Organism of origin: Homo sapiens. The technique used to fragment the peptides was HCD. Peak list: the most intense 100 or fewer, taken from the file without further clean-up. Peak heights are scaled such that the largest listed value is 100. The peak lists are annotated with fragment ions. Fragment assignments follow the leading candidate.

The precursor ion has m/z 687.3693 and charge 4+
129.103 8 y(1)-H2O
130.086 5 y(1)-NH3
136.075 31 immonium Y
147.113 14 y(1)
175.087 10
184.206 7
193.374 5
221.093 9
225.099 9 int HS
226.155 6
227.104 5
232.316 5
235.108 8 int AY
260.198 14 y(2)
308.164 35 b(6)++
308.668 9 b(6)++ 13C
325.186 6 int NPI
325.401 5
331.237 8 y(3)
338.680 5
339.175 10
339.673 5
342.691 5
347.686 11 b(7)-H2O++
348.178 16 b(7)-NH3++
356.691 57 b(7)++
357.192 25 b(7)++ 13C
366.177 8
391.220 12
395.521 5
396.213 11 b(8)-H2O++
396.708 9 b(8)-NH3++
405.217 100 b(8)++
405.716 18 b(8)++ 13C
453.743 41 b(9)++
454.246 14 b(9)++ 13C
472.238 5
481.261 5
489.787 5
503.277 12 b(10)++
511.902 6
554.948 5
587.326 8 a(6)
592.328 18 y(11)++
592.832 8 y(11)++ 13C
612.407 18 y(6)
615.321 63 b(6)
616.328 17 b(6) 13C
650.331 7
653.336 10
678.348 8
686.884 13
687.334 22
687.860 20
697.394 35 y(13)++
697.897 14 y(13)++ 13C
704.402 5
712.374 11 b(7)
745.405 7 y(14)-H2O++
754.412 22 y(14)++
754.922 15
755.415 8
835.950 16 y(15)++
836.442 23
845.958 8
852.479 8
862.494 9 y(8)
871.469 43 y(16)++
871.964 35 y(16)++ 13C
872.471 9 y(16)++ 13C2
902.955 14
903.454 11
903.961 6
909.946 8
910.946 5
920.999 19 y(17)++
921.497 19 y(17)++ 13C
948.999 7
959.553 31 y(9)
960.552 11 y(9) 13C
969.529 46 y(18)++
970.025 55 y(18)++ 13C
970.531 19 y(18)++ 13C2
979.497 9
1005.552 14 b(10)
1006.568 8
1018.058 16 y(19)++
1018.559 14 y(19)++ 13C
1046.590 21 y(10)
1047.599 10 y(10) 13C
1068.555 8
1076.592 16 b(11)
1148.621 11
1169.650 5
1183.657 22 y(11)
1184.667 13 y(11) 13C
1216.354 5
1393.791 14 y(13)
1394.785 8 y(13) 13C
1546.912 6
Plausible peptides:
#1 SSNVRAPPPVAYNPIHSPSYPLAALK (0.99)
Modified residues: none; Calculated mass: 2745.4602 Da; Mass error: -4.4 ppm; Intensity explained: 75%; Measured neutral mass: 2745.448 Da; Order not fixed by the main ion series: S1-A6, P14-I15, S19-Y20, P21-A23